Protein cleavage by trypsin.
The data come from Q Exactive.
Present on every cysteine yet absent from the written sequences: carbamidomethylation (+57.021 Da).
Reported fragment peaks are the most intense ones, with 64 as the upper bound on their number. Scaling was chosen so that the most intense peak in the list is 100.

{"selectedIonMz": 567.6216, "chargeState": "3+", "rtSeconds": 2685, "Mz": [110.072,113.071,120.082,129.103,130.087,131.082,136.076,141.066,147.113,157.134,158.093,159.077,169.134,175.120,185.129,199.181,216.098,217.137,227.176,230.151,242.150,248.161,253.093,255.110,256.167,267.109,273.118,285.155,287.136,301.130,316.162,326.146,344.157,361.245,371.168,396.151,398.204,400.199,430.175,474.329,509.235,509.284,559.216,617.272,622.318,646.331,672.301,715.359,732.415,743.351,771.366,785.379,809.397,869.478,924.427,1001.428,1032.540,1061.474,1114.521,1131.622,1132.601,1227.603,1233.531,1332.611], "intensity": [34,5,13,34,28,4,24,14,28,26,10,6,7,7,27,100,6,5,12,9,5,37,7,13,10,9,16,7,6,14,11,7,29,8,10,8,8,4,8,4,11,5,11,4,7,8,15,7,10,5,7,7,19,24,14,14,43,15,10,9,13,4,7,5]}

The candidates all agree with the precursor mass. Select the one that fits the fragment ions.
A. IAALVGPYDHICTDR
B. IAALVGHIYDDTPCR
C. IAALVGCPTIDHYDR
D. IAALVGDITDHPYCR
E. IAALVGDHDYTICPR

(E)
b and y ion matches: 6 for A, 6 for B, 6 for C, 7 for D and 10 for E.

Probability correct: 0.99
Identified fragments: 110.07 imm(H) | 185.13 b2 | 157.13 a2 | 136.08 imm(Y) | 809.40 y6 | 1061.47 y8 | 924.43 y7 | 158.09 y1-NH3 | 256.17 b3 | 646.33 y5 | 785.38 y14-H2O²⁺ | 1233.53 y10 | 175.12 y1 | 1332.61 y11 | 617.27 y10²⁺
Apparently also in the isolation window: IIGTNAVYHEELLTK, charge 3, m/z 567.65; its peaks: 147.11 y1 | 227.18 b2 | 248.16 y2 | 361.25 y3 | 474.33 y4 | 732.42 y6 | 869.48 y7 | 1032.54 y8 | 1227.60 b11